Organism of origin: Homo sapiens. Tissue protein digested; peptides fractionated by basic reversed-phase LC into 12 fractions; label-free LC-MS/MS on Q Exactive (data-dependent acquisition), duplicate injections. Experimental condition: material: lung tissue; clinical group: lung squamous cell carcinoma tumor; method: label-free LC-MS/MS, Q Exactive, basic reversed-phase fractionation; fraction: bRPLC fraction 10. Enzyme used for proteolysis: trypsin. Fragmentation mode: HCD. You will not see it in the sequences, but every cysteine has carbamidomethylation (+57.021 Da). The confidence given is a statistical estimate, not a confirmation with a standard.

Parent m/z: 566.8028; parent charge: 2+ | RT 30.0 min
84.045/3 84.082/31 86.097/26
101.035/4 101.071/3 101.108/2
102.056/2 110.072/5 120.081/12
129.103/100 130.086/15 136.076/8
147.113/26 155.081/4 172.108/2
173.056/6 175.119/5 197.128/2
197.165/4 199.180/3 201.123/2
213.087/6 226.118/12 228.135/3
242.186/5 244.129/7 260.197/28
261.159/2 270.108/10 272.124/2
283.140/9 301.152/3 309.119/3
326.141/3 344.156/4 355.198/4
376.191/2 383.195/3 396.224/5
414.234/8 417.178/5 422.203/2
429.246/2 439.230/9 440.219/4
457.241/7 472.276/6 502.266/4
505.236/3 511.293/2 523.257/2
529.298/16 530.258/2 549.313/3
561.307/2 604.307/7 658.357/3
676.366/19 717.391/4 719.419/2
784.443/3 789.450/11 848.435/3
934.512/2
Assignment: [Carbamyl]-GDKLFGPDLK (prob. 99%)
Chemical formula: C51H81N13O16
Error: -1.2 ppm
Explained intensity: 69%
Backbone bonds with an ion: 7 of 9
Source protein: Alpha-2-antiplasmin (SERPINF2, P08697)
Organism: Homo sapiens
Measured neutral mass: 1131.591 Da
Order not fixed by the main ion series: D2-K3, P7-D8
Fragment ions:
mz,ion
84.082,imm(K-NH3)
86.097,imm(L/I)
101.035,b1
101.108,imm(K)
120.081,imm(F)
129.103,y1-H2O
130.086,y1-NH3
147.113,y1
242.186,y2-H2O
260.197,y2
270.108,GPD internal
344.156,b3
383.195,GPDL internal
417.178,FGPD internal
429.246,a4
439.230,b4-H2O
457.241,b4
472.276,y4
529.298,y5
604.307,b5
658.357,y6-H2O
676.366,y6
789.450,y7